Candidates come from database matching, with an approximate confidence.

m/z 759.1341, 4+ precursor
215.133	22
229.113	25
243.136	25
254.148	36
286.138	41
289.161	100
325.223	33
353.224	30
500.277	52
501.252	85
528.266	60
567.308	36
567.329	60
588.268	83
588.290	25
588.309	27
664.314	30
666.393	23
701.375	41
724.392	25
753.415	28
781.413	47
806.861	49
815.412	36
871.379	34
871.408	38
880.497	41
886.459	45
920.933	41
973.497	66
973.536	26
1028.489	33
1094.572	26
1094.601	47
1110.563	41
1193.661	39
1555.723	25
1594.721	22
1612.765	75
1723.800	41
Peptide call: LEDGLPVGVVDVVEGLDGC(cam)HSANISPDNR
Assignment confidence: 0.90
PTMs: carbamidomethylation on C19
Elemental formula: C127H205N37O47S
Theoretical neutral mass: 3032.4509 Da
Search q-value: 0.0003
From protein: 6-phosphogluconolactonase (pgl, Q8X926)
Location: 111-139
Residues the ladder does not order: L1-E2, D3-L5, P6-V7, V9-D11, L16-A22, N23-I24, S25-D27, N28-R29
Peaks accounted for: 289.161 [y2], 588.268 [y5], 815.412 [y7], 1555.723 [y14], 806.861 [y15++], 871.379 [y16++], 920.933 [y17++], 243.136 [b2], 528.266 [b5], 724.392 [b7], 781.413 [b8], 1094.572 [b11], 1193.661 [b12], 1594.721 [y15-H2O], 500.277 [a5], 753.415 [a8]

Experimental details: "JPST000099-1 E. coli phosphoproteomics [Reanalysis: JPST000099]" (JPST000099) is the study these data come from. The material is from Escherichia coli. Sample conditions: extract: phosphopeptide enrichment. Protease for the digest: trypsin. Measured on TripleTOF 5600.